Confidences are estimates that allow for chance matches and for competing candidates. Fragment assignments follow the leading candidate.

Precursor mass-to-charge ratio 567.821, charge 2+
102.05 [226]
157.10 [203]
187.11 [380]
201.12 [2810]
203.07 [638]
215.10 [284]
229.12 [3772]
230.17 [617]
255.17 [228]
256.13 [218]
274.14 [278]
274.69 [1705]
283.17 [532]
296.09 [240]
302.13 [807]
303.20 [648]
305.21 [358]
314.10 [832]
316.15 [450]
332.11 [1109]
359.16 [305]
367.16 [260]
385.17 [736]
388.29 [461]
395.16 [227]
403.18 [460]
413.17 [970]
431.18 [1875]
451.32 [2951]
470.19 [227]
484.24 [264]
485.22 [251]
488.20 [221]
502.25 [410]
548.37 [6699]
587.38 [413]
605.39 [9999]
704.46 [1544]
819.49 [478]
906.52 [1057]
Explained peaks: 102.05 imm(E), 157.10 internal VG, 187.11 internal DV-CO, 201.12 a2, 203.07 internal SD, 215.10 internal DV, 229.12 b2, 302.13 internal SDV, 305.21 cleaved tag, 314.10 internal ESD-H2O, 316.15 b3, 332.11 internal ESD, 359.16 internal SDVG, 403.18 a4, 413.17 b4-H2O, 431.18 b4, 451.32 y1, 548.37 y2, 587.38 y3-H2O, 605.39 y3, 704.46 y4, 819.49 y5, 906.52 y6
Shortlist:
#1 VESDVGPK[TMTpro] - confident, 99%
Modified residues: a TMTpro tag on K8
Elemental formula: C43[13C]7H84N10[15N]2O17
Intensity explained: 84%
Organism: Mus musculus
Order not shown by the fragments: V1-E2

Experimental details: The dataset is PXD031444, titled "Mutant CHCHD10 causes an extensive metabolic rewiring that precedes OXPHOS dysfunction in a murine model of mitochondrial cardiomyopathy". The sample material stems from Mus musculus. Sample details: material: heart. The proteins were cleaved with trypsin. For these measurements the instrument was Orbitrap Fusion Lumos and fragmentation was done by HCD.